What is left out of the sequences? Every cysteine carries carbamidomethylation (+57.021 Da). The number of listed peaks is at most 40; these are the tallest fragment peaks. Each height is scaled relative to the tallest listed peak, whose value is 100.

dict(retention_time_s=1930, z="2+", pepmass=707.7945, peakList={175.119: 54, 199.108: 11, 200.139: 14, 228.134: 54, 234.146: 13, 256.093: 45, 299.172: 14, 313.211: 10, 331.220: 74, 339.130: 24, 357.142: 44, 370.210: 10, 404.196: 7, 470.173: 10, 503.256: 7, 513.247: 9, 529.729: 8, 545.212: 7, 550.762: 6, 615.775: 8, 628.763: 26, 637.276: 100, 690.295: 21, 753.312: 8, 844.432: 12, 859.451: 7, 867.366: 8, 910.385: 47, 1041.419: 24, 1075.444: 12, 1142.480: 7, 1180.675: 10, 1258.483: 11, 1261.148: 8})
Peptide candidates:
* [Delta:H(2)C(2)]-DNTMGYTCDRR [90%]
PTMs: an acetaldehyde adduct on the N-terminus; Calculated mass: 1413.5765 Da; Backbone bonds with an ion: 5 of 10; Measured neutral mass: 1413.574 Da
Interpreted peaks: 637.276 y10++ | 331.220 y2 | 175.119 y1 | 910.385 y7-NH3 | 256.093 b2 | 357.142 b3 | 628.763 y10-NH3++ | 1041.419 y8-NH3 | 339.130 b3-H2O | 690.295 y5-NH3 | 313.211 y2-H2O | 470.173 b4-H2O | 529.729 y8++ | 1142.480 y9-NH3

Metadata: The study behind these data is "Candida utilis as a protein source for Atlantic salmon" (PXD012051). Organism(s): Salmo salar. The sample: material: blood plasma. Digestion was done with trypsin. The instrument in this experiment was Q Exactive.